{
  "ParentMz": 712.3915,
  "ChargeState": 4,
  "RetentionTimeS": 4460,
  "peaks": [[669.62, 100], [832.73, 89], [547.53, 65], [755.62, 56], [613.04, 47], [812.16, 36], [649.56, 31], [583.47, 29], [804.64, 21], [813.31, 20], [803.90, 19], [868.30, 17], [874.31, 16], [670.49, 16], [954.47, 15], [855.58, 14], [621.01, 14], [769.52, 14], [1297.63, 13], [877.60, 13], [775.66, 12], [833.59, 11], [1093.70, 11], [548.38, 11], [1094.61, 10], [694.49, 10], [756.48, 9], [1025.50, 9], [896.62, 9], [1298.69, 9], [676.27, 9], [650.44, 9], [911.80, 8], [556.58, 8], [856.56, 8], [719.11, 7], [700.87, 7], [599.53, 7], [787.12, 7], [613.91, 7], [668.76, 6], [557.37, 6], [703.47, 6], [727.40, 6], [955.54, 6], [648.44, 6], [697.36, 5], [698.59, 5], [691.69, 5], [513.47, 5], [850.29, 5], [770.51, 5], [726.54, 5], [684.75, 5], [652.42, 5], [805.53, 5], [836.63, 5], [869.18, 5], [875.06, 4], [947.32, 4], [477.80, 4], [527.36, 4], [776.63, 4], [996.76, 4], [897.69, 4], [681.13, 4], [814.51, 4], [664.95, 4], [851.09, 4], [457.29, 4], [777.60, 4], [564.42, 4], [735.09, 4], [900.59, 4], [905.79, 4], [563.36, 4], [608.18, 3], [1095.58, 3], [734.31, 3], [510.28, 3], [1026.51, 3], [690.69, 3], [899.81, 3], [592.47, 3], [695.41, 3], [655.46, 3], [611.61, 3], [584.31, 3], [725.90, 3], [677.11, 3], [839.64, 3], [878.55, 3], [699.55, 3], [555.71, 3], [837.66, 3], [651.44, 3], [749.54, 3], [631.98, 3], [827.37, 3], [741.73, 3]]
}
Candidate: LLIGDDEVVASAGGLVIMPAGVPHAVFAK
Est. probability: 0.99
Lower-ranked matches: nothing close
Precursor neutral mass: 2845.537 Da
Residues whose order the peaks leave open: I3-V8, S11-A12, L15-V16, P19-V22, P23-K29
Peak annotations:
mz,ion
669.62,y13++
832.73,y17++
547.53,y11++
755.62,b16++
613.04,y12++
812.16,b17++
649.56,b14++
803.90,y16++
874.31,y27+++
954.47,b9
855.58,b8
621.01,b13++
769.52,y7
1297.63,b14
877.60,b18++
775.66,y15++
1093.70,y11
1025.50,b10
1298.69,b14 iso1
911.80,y19++
856.56,b8 iso1
955.54,b9 iso1
770.51,y7 iso1
1026.51,b10 iso1

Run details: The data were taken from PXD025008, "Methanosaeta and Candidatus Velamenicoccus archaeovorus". Sample conditions: run type: fraction series; organism: Methanosaeta and Candidatus Velamenicoccus archaeovorus (enrichment culture); material: cells; medium: methanogenic medium with limonene as carbon source; extract: 10 000 S pellet (10kS cells); fraction: gel slice 10. Proteins were digested with trypsin. Recorded with CID fragmentation (instrument: LTQ Orbitrap Velos). Fragments were measured at unit resolution, so match them within 0.5 m/z.